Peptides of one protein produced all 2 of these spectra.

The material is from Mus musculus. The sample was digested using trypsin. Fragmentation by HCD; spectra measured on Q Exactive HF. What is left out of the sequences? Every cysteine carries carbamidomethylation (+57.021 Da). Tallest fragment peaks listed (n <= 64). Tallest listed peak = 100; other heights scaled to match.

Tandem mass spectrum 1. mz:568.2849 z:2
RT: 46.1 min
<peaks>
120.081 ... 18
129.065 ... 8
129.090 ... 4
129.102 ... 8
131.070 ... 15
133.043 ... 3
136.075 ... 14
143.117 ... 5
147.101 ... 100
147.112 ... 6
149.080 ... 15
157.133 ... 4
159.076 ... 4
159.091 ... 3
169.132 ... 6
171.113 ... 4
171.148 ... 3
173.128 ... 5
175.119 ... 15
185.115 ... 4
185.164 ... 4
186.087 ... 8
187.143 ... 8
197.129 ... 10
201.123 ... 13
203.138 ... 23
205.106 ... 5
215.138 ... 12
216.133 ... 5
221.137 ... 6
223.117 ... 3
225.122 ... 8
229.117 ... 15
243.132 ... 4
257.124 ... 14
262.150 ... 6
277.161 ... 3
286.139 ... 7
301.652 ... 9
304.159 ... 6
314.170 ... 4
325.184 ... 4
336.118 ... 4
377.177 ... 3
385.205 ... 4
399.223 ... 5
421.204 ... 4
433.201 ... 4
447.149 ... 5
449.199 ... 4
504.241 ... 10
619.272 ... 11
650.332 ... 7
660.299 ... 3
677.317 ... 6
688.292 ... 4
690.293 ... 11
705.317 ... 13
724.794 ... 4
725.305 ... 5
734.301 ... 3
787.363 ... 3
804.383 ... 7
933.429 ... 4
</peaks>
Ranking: {"AGQYDGLVELA": "99%"}
Interpreted peaks: 203.14 y(2); 129.07 b(2); 257.12 b(3); 705.32 b(7); 804.38 b(8); 933.43 b(9); 314.17 y(3)-H2O; 688.29 b(7)-NH3; 787.36 b(8)-NH3; 136.08 immonium Y

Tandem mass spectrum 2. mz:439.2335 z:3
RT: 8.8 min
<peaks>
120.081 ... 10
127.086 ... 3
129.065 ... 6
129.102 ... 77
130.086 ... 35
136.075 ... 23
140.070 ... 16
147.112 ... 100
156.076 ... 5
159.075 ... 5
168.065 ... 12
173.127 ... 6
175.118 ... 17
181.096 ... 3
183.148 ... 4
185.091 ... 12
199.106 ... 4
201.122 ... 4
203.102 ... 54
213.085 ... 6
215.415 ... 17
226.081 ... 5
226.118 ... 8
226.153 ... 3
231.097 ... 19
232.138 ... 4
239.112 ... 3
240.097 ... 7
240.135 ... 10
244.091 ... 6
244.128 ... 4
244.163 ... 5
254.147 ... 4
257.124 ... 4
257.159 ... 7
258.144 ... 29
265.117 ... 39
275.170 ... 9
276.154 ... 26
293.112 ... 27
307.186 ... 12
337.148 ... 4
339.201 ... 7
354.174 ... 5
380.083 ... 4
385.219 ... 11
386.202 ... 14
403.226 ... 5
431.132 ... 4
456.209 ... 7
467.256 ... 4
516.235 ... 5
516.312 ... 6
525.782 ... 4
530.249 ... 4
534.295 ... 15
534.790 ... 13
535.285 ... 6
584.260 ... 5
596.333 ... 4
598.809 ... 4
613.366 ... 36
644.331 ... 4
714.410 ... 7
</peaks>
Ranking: {"TEQDKTPLQQK": "99%"}
Interpreted peaks: 147.11 y(1); 275.17 y(2); 403.23 y(3); 516.31 y(4); 613.37 y(5); 307.19 y(5)²⁺; 714.41 y(6); 231.10 b(2); 129.10 y(1)-H2O; 130.09 y(1)-NH3; 257.16 y(2)-H2O; 258.14 y(2)-NH3; 385.22 y(3)-H2O; 386.20 y(3)-NH3; 596.33 y(5)-NH3; 534.30 y(9)-H2O²⁺; 534.79 y(9)-NH3²⁺; 598.81 y(10)-H2O²⁺; 213.09 b(2)-H2O; 584.26 b(5)-H2O; 203.10 a(2); 181.10 int. TP-H2O; 199.11 int. TP; 244.09 int. QD; 244.13 int. DK; 257.12 int. QQ; 339.20 int. PLQ; 467.26 int. PLQQ

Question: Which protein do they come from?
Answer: Sarcoplasmic/endoplasmic reticulum calcium ATPase 1 (Atp2a1, Q8R429).

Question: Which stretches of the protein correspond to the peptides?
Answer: TEQDKTPLQQK (242-252), AGQYDGLVELA (404-414).

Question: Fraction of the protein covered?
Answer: Coverage = 22/994 residues = 2%.